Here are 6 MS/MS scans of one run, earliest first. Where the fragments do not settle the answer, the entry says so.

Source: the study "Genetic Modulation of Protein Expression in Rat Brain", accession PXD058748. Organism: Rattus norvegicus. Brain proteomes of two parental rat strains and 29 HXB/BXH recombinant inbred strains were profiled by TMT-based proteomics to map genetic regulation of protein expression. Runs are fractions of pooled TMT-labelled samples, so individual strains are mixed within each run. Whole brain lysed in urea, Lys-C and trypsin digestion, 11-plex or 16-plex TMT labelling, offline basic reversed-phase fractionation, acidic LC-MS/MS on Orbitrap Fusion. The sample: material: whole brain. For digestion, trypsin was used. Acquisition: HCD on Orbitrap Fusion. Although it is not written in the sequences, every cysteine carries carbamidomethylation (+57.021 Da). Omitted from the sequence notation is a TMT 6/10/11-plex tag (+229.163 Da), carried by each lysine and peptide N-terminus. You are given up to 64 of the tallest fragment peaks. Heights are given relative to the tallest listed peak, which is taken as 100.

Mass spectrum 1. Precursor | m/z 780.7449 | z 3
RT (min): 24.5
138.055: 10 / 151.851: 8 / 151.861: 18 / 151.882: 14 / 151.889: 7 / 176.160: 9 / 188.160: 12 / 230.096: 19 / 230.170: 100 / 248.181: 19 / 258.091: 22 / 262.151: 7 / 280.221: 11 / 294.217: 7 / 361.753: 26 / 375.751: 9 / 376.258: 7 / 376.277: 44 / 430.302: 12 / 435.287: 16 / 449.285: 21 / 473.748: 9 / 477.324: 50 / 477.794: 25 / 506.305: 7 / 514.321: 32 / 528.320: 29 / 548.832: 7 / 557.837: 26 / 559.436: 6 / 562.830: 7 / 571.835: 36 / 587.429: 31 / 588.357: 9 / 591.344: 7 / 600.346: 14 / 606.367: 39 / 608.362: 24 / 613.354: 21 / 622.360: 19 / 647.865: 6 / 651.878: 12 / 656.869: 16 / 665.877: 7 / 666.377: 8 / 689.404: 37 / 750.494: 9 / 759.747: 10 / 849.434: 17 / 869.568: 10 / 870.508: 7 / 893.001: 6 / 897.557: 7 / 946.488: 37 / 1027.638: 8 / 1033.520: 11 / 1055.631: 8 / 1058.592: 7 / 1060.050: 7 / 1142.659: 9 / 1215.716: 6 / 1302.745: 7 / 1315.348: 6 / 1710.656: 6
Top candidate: KYFGTSTSPCM(+15.99)ETK
Estimated confidence: 99%
Other candidates: none close
Formula: C94[13C]12H169N20[15N]3O31S2 | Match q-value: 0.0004 | Source protein: Zinc transporter ZIP12 (Slc39a12, A0ABK0LAK9) | Position in protein: 172-185 | Measured neutral mass: 2339.213 Da | Order taken from the database: P9-M11
Marked peaks: {"tag ion": 230.170, "b1(2+)": 294.217, "b2(2+)": 375.751, "y1": 376.277, "b3(2+)": 449.285, "y2": 477.324, "b4(2+)": 477.794, "b5(2+)": 528.320, "a1": 559.436, "b6-H2O(2+)": 562.830, "b6(2+)": 571.835, "b1": 587.429, "y3-H2O": 588.357, "y3": 606.367, "b7-H2O(2+)": 613.354, "b7(2+)": 622.360, "b8-H2O(2+)": 656.869, "b8(2+)": 665.877, "b8(2+) isotope": 666.377, "y4-CH4SO": 689.404, "b2": 750.494, "y5-CH4SO": 849.434, "a3": 869.568, "b3": 897.557, "y6-CH4SO": 946.488, "a5": 1027.638, "y7-CH4SO": 1033.520, "b5": 1055.631, "b6": 1142.659}

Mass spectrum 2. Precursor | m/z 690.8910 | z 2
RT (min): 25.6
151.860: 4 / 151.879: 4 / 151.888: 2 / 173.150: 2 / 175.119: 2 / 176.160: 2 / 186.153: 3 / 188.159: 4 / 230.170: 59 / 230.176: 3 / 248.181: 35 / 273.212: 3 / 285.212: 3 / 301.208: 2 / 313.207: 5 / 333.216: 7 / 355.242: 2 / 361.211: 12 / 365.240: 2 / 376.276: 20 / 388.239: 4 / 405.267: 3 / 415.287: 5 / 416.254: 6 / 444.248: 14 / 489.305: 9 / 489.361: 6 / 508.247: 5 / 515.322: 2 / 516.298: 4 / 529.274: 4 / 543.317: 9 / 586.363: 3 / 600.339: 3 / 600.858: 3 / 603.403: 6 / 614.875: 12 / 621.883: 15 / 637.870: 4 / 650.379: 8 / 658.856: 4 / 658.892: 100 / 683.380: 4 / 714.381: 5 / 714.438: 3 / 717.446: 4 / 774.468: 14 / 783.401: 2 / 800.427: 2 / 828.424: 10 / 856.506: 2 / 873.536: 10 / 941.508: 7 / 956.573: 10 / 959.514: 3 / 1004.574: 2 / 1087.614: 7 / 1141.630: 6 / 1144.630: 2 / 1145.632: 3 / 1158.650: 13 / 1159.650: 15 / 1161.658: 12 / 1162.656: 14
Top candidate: MM(+15.99)VGNNLK
Estimated confidence: 80%
Other candidates: M(+15.99)MVGNNLK, 20%
Localization is not certain.
Measured neutral mass: 1379.767 Da
Marked peaks (best match): {"tag ion": 230.170, "a1": 333.216, "b1": 361.211, "y1": 376.276, "b2-CH4SO": 444.248, "y2": 489.361, "b2": 508.247, "b3-CH4SO": 543.317, "b4-CH4SO": 600.339, "y3": 603.403, "parent-CH4SO(2+)": 658.892, "b5-CH4SO": 714.381, "y4": 717.446, "y5": 774.468, "b6-CH4SO": 828.424, "y6-NH3": 856.506, "y6": 873.536, "b7-CH4SO": 941.508, "y7-CH4SO": 956.573}

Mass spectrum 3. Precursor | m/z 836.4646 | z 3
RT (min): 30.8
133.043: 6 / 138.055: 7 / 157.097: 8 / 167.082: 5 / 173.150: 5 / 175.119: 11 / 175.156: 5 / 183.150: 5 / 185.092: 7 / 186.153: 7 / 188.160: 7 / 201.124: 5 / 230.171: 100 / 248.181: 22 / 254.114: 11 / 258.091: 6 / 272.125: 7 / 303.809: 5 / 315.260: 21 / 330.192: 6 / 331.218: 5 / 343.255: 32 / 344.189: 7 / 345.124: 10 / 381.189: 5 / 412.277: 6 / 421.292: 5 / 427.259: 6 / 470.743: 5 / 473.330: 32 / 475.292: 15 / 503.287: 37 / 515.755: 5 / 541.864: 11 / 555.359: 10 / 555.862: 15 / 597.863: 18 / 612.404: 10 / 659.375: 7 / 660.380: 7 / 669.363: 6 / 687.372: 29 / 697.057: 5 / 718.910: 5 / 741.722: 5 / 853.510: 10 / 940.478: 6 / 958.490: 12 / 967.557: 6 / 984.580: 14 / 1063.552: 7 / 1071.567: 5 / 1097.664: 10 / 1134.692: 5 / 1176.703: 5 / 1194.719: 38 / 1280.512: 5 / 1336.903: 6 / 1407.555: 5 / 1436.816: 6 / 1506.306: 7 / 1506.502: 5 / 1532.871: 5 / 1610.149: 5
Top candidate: LCPSPSSLGGQPLGGPGSRPK
Estimated confidence: 90%
Other candidates: none close
Formula: C103[13C]8H185N29[15N]2O32S | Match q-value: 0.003 | Source protein: Voltage-dependent T-type calcium channel subunit alpha-1G (Cacna1g, O54898) | Position in protein: 2160-2180 | Measured neutral mass: 2506.372 Da | Order taken from the database: P3-S4, P5-S7, G9-Q11, G14-R19, P20-K21
Marked peaks: {"immonium C(cam)": 133.043, "PS-CO internal": 157.097, "PS-H2O internal": 167.082, "PS internal": 185.092, "SL internal": 201.124, "tag ion": 230.171, "SPS-H2O internal": 254.114, "CP internal": 258.091, "SPS internal": 272.125, "a1": 315.260, "b1": 343.255, "CPS internal": 345.124, "y6-NH3(2+)": 427.259, "y2": 473.330, "a2": 475.292, "b2": 503.287, "y10(2+)": 597.863, "y3-NH3": 612.404, "a4": 659.375, "b4-H2O": 669.363, "b4": 687.372, "y13(2+)": 718.910, "y6-NH3": 853.510, "b7-H2O": 940.478, "b7": 958.490, "y8-NH3": 967.557, "y8": 984.580, "b8": 1071.567, "y9": 1097.664, "y10-H2O": 1176.703, "y10": 1194.719, "y13": 1436.816, "y14-NH3": 1532.871}

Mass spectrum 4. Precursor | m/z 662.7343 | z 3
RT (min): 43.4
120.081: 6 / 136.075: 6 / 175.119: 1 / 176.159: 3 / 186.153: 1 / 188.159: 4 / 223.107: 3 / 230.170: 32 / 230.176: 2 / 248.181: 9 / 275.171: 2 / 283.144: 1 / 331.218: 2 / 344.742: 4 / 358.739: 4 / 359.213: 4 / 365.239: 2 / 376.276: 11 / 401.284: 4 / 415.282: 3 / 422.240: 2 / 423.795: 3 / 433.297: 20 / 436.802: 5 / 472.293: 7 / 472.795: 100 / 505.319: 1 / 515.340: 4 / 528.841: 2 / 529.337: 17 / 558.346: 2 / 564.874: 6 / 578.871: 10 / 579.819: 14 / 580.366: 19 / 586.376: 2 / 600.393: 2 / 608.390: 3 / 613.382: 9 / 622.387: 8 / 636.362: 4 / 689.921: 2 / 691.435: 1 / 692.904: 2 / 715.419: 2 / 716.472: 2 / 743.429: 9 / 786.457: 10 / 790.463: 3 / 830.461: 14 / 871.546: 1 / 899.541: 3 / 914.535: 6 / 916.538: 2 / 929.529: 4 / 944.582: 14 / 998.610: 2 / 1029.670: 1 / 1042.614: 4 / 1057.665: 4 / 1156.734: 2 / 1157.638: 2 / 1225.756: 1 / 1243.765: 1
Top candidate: EKLDLVSYFGK
Estimated confidence: 99%
Other candidates: none close
Formula: C85[13C]12H155N16[15N]3O24 | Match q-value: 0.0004 | Source protein: 2',3'-cyclic-nucleotide 3'-phosphodiesterase (Cnp, P13233) | Position in protein: 233-243 | Measured neutral mass: 1985.181 Da | Order taken from the database: none
Marked peaks: {"immonium F": 120.081, "immonium Y": 136.075, "tag ion": 230.170, "a1": 331.218, "b2(2+)": 358.739, "b1": 359.213, "y1": 376.276, "b3(2+)": 415.282, "y2": 433.297, "b4(2+)": 472.795, "b5(2+)": 529.337, "b6(2+)": 578.871, "y3": 580.366, "KLD internal": 586.376, "b7-H2O(2+)": 613.382, "b7(2+)": 622.387, "b2": 716.472, "y4": 743.429, "y5": 830.461, "y6": 929.529, "b4": 944.582, "a5": 1029.670, "y7": 1042.614, "b5": 1057.665, "b6": 1156.734, "y8": 1157.638, "b7-H2O": 1225.756, "b7": 1243.765}

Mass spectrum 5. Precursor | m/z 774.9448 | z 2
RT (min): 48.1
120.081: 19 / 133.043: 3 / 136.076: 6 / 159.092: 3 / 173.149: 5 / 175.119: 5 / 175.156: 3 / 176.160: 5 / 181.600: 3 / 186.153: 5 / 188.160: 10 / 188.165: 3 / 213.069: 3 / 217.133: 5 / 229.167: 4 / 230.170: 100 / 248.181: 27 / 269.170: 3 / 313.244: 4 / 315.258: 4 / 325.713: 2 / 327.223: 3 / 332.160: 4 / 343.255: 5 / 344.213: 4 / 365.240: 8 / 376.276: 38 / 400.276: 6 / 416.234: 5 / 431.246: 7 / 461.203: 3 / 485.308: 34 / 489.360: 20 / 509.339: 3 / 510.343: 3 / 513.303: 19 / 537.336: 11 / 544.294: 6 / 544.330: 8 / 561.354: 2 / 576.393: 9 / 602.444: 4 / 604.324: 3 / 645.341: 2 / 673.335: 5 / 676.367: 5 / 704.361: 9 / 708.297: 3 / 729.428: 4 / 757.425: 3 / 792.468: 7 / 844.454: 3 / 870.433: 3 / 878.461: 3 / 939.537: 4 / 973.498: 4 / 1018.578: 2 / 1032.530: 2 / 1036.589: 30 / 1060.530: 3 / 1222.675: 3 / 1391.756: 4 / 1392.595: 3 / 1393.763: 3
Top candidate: PWPFSESIK
Estimated confidence: 99%
Other candidates: none close
Formula: C69[13C]8H115N13[15N]2O18 | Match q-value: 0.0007 | Source protein: Autophagy related 2B (Atg2b, F1MAF8) | Position in protein: 2-10 | Measured neutral mass: 1547.875 Da | Order taken from the database: none
Marked peaks: {"immonium F": 120.081, "immonium W": 159.092, "tag ion": 230.170, "b1": 327.223, "PFS internal": 332.160, "y4-H2O(2+)": 344.213, "y1": 376.276, "PFSE internal": 461.203, "a2": 485.308, "y2": 489.360, "b2": 513.303, "y3": 576.393, "a4": 729.428, "b4": 757.425, "y5": 792.468, "b5": 844.454, "y6": 939.537, "b6": 973.498, "y7-H2O": 1018.578, "a7": 1032.530, "y7": 1036.589, "b7": 1060.530, "y8": 1222.675}

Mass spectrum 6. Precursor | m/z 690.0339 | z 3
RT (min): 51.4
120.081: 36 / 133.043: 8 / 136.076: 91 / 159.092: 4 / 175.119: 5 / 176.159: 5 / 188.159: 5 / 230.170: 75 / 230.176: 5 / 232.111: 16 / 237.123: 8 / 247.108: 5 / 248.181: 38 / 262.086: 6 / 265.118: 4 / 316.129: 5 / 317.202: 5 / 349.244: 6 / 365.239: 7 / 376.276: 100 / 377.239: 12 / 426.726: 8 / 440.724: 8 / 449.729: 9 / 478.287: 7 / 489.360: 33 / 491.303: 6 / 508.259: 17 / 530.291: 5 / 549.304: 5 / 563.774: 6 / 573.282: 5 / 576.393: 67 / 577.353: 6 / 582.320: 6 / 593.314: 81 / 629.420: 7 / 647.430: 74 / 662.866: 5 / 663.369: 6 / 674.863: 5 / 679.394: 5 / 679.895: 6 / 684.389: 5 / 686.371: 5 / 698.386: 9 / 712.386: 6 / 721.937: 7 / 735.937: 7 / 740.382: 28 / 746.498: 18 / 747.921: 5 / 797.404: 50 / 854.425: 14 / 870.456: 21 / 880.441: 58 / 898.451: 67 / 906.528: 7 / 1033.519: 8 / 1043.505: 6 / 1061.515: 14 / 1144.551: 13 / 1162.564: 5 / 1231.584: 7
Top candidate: FTDFGTYTCVASLK
Estimated confidence: 99%
Other candidates: none close
Formula: C89[13C]8H148N18[15N]2O27S | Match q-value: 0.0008 | Measured neutral mass: 2067.080 Da | Order taken from the database: none
Marked peaks: {"immonium F": 120.081, "immonium C(cam)": 133.043, "immonium Y": 136.076, "tag ion": 230.170, "TY-CO internal": 237.123, "TY-H2O internal": 247.108, "TC internal": 262.086, "TY internal": 265.118, "a1": 349.244, "y5-NH3(2+)": 365.239, "y1": 376.276, "b1": 377.239, "b2": 478.287, "y2": 489.360, "y3": 576.393, "b3": 593.314, "y4-H2O": 629.420, "y4": 647.430, "a4": 712.386, "b4": 740.382, "y5": 746.498, "b5": 797.404, "a6": 870.456, "b6-H2O": 880.441, "b6": 898.451, "y6": 906.528, "a7": 1033.519, "b7-H2O": 1043.505, "b7": 1061.515, "b8-H2O": 1144.551, "b8": 1162.564}